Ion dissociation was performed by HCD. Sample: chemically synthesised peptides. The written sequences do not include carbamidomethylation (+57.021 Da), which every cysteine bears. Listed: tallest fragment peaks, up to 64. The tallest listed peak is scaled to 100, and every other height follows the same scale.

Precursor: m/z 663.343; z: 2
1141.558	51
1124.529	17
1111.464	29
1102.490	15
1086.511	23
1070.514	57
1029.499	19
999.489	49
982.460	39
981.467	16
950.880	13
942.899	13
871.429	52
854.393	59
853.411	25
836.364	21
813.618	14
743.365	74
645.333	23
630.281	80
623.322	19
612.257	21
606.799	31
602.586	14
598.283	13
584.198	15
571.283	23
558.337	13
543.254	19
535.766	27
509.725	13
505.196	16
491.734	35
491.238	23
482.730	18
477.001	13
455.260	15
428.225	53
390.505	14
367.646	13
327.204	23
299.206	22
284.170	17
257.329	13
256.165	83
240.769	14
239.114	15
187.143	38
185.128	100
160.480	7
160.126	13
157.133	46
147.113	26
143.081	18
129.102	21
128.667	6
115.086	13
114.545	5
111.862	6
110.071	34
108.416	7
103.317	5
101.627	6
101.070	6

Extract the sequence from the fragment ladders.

The precursor ion at m/z 663.343 carries charge 2+, so its neutral mass is 1324.671 Da.

We read the y series from the C-terminus, starting from water plus a proton (19.018):
y1 147.113: +128.095 = K
y2 284.170: +137.057 = H
y4 428.225: +144.055 = a gap that fits G + S (order open)
y5 543.254: +115.029 = D
y6 630.281: +87.027 = S
y7 743.365: +113.084 = L/I
y8 871.429: +128.064 = Q
y9 999.489: +128.060 = Q
y10 1070.514: +71.025 = A
y11 1141.558: +71.044 = A
Step from the last y ion to MH+: 184.12 = a gap that fits A + L/I (order open)

b ions in order from the N-terminus, measured from a proton (1.007):
b2 185.128: +184.121 = a gap that fits A + L/I (order open)
b3 256.165: +71.037 = A
b4 327.204: +71.039 = A
b5 455.260: +128.056 = Q

Result: <184.121>AAQQLSD<144.055>HK, incomplete where a mass is shown. Read L as L or I.

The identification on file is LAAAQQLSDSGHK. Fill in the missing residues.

LA weighs 184.121, for the gap of 184.121.
SG weighs 144.053, for the gap of 144.055.
Total: 1324.674 Da calculated, 1324.671 Da from the precursor.

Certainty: 0.99
Explained peaks: {"101.070": "imm Q", "110.071": "imm H", "115.086": "int AA-CO", "129.102": "y1-H2O", "143.081": "int AA", "147.113": "y1", "157.133": "a2", "185.128": "b2", "256.165": "b3", "284.170": "y2", "299.206": "a4", "327.204": "b4", "428.225": "y4", "455.260": "b5", "491.238": "y9-H2O^2", "491.734": "y9-NH3^2", "535.766": "y10^2", "543.254": "y5", "571.283": "y11^2", "598.283": "y12-NH3^2", "606.799": "y12^2", "630.281": "y6", "743.365": "y7", "853.411": "y8-H2O", "854.393": "y8-NH3", "871.429": "y8", "981.467": "y9-H2O", "982.460": "y9-NH3", "999.489": "y9", "1070.514": "y10", "1124.529": "y11-NH3", "1141.558": "y11"}